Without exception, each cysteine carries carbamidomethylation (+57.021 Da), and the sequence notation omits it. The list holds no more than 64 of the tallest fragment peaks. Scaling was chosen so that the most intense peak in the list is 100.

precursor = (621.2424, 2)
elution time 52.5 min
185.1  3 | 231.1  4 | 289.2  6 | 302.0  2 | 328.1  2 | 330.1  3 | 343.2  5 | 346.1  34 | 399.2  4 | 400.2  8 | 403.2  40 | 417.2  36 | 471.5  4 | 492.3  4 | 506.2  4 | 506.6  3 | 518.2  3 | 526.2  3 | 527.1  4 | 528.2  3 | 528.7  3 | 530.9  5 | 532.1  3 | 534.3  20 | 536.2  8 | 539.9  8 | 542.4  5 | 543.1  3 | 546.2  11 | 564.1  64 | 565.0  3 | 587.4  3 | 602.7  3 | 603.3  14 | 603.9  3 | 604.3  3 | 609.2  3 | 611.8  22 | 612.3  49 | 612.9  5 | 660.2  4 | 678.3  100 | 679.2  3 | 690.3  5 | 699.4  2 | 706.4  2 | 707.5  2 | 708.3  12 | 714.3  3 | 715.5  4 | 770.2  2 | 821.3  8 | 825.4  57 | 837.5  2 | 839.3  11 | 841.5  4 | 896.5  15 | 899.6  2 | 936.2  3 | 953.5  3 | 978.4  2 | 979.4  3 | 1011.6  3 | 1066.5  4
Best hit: DDDAFGSMGGGGR
Confidence in the match: high, 99%
Other candidates: none
Modifications: none
Formula: C48H72N16O21S
Error: -6.1 ppm
Matched intensity: 78%
Protein match: Eukaryotic translation initiation factor 3 subunit G (AB1Y20_009192, A0AB34K1G2)
Position in protein: 160-172
Stretches of unproven order: G6-S7, G11-R13
Peak identities: b2 at 231.1 | y3 at 289.2 | b3-H2O at 328.1 | b3 or y4 at 346.1 | b4-H2O at 399.2 | b4-NH3 at 400.2 | y5 at 403.2 | b4 at 417.2 | y6 at 534.3 | a5 at 536.2 | b5-H2O at 546.2 | b5 at 564.1 | b5 M+1 at 565.0 | b6-H2O or y7-H2O at 603.3 | precursor-H2O 2+ at 612.3 | y8 at 678.3 | y8 M+1 at 679.2 | b7-H2O at 690.3 | b7 at 708.3 | b8-H2O at 821.3 | y9 at 825.4 | b8 at 839.3 | y10 at 896.5 | b10 at 953.5 | y11 at 1011.6

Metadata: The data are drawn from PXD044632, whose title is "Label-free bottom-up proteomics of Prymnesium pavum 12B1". The sample derives from Prymnesium parvum. The sample: strain: 12B1; material: lyophilized cell pellet; extract: tryptic peptides (urea/SDS lysate). The proteins underwent trypsin digestion. MS/MS on Orbitrap Fusion, fragmentation by CID. The fragment scans are low resolution (about ±0.5 m/z).